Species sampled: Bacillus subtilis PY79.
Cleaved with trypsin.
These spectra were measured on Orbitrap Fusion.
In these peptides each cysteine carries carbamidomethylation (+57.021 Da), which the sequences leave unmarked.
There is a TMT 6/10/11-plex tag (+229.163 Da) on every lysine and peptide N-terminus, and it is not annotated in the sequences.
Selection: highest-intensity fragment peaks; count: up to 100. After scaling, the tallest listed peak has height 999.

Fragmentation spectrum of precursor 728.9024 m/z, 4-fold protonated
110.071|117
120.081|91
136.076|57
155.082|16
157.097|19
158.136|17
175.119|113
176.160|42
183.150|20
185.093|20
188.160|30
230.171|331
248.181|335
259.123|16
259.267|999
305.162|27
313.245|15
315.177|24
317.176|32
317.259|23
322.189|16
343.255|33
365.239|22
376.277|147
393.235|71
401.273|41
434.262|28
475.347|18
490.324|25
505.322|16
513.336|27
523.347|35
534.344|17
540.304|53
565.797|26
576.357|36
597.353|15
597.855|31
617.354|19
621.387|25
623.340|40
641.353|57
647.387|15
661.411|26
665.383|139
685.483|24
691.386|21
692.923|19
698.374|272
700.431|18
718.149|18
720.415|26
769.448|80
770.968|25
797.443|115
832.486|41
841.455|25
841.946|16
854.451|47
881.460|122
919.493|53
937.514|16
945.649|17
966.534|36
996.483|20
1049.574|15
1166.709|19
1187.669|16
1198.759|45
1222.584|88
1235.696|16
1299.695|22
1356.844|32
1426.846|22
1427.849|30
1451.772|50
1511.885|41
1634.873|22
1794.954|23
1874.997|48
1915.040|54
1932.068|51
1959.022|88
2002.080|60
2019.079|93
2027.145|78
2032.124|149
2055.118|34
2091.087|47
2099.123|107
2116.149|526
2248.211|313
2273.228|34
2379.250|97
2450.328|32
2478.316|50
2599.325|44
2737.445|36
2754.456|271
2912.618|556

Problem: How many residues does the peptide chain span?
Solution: Peptide length = 21 residues.

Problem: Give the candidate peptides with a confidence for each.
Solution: YFTGVPSPVKRPEDTDMVIFR
Reliability: firm, 99%
Next best: none

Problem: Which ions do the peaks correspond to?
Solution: 2116.149 (y16); 230.171 (intact tag); 2248.211 (b16); 698.374 (b4); 2032.124 (b14); 665.383 (y5); 881.460 (y7); 797.443 (b5); 175.119 (y1); 2099.123 (y16-NH3); 2379.250 (b17); 120.081 (F immonium); 1222.584 (y10); 769.448 (a5); 393.235 (b1); 2002.080 (y15-NH3); 136.076 (Y immonium); 641.353 (b3); 1915.040 (y14-NH3); 540.304 (b2); 1932.068 (y14); 2478.316 (b18); 623.340 (b3-H2O); 966.534 (y14 2+); 2450.328 (a18); 305.162 (y2-NH3); 365.239 (a1); 996.483 (y8); 534.344 (y4); 322.189 (y2); 1049.574 (y16-H2O 2+)

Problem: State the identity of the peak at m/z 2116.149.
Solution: The peak at m/z 2116.149 is assigned to y16, which represents the last 16 residues (PSPVKRPEDTDMVIFR), charge 1+.

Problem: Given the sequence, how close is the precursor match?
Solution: The calculated m/z is 728.8991, so the error is +4.6 ppm.

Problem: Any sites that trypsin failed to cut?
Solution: Count: 1. Location: after K10.